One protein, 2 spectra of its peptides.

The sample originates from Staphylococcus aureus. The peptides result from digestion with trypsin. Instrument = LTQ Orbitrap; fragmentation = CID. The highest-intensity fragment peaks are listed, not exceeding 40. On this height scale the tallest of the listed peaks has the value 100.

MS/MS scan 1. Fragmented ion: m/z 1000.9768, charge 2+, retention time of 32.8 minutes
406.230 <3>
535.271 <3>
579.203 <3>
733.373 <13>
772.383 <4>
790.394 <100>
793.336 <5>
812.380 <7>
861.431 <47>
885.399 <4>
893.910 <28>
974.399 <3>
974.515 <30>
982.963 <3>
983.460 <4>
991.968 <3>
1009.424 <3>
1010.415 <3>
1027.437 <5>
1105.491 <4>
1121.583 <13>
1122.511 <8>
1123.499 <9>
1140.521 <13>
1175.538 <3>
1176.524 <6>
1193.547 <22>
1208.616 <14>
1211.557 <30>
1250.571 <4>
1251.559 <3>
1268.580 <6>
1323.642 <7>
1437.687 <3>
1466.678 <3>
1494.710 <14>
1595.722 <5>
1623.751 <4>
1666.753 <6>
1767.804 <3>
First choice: TLYEGNDSFLAGPTEATSK
Est. probability: 0.99
Peak annotations:
406.230 <3> y4
535.271 <3> y5
579.203 <3> ?
733.373 <13> y7
772.383 <4> y8-18
790.394 <100> y8
793.336 <5> b7
812.380 <7> y16^2+
861.431 <47> y9
885.399 <4> y17-17^2+
893.910 <28> y17^2+
974.399 <3> ?
974.515 <30> y10
982.963 <3> ?
983.460 <4> ?
991.968 <3> precursor-18^2+
1009.424 <3> b9-18
1010.415 <3> b9-17
1027.437 <5> b9
1105.491 <4> ?
1121.583 <13> y11
1122.511 <8> b10-18
1123.499 <9> b10-17
1140.521 <13> b10
1175.538 <3> ?
1176.524 <6> ?
1193.547 <22> b11-18
1208.616 <14> y12
1211.557 <30> b11
1250.571 <4> b12-18
1251.559 <3> b12-17
1268.580 <6> b12
1323.642 <7> y13
1437.687 <3> y14
1466.678 <3> b14
1494.710 <14> y15
1595.722 <5> b15
1623.751 <4> y16
1666.753 <6> b16
1767.804 <3> b17

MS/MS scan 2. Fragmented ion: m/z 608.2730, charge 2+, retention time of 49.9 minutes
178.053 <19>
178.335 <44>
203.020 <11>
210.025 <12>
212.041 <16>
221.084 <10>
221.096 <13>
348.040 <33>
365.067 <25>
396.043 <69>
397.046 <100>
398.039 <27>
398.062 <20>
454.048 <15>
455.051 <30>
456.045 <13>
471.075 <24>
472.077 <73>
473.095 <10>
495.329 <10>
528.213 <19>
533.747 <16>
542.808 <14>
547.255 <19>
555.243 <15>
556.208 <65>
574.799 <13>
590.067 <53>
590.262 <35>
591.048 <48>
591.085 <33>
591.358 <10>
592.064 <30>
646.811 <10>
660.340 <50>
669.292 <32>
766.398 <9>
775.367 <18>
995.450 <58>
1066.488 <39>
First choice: NLTSMLDGYAM
Est. probability: 0.99
Peak annotations:
178.053 <19> ?
178.335 <44> ?
203.020 <11> ?
210.025 <12> ?
212.041 <16> ?
221.084 <10> ?
221.096 <13> y2
348.040 <33> ?
365.067 <25> ?
396.043 <69> ?
397.046 <100> ?
398.039 <27> ?
398.062 <20> ?
454.048 <15> ?
455.051 <30> ?
456.045 <13> ?
471.075 <24> ?
472.077 <73> ?
473.095 <10> ?
495.329 <10> ?
528.213 <19> ?
533.747 <16> ?
542.808 <14> ?
547.255 <19> b5
555.243 <15> ?
556.208 <65> y5
574.799 <13> ?
590.067 <53> ?
590.262 <35> ?
591.048 <48> ?
591.085 <33> ?
591.358 <10> ?
592.064 <30> ?
646.811 <10> ?
660.340 <50> b6
669.292 <32> y6
766.398 <9> ?
775.367 <18> b7
995.450 <58> b9
1066.488 <39> b10

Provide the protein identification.
Formate acetyltransferase (pflB, Q99WZ7).

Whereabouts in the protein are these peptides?
TLYEGNDSFLAGPTEATSK (35-53), NLTSMLDGYAM (679-689).

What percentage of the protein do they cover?
They account for 30 of the protein's 749 residues (4%).